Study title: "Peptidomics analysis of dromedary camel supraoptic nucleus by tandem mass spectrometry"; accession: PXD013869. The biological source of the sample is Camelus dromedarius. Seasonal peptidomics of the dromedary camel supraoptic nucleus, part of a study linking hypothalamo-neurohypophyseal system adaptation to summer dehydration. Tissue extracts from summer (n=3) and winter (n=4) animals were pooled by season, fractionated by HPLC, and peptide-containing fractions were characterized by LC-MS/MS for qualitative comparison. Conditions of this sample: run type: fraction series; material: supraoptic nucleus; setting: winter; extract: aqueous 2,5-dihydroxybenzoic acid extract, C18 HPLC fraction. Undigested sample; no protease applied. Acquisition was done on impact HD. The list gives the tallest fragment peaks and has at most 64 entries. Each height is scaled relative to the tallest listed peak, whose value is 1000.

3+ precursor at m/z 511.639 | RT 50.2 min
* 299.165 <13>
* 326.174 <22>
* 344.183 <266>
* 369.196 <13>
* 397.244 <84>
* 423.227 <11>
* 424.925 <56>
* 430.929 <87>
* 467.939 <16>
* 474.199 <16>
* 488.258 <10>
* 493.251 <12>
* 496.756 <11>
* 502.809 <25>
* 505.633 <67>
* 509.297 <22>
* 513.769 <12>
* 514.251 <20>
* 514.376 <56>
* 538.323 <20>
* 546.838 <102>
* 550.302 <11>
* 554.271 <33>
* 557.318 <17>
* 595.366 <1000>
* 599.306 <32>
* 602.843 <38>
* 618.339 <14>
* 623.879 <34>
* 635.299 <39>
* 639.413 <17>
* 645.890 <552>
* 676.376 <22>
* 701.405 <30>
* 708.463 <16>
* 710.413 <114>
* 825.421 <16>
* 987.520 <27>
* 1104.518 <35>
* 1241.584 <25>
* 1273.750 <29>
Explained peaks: 326.174 is b3-H2O; 344.183 is b3; 397.244 is y11³⁺; 423.227 is b4-H2O; 430.929 is y12³⁺; 502.809 is y9-NH3²⁺; 505.633 is p-H2O³⁺; 538.323 is y10-NH3²⁺; 546.838 is y10²⁺; 595.366 is y11²⁺; 645.890 is y12²⁺; 701.405 is b13²⁺; 710.413 is y13²⁺; 1273.750 is y12-NH3
Putative peptide: LETPAPQAPARRLL 90%
Mods: none
Monoisotopic mass: 1531.8835 Da
Explained intensity: 79%
Bond coverage: 5 of 13
Protein match: ProSAAS (ProSAAS, A0A5N4C195)
Residues: 248-261
Measured neutral mass: 1531.895 Da
Residues the ladder does not order: A5-L13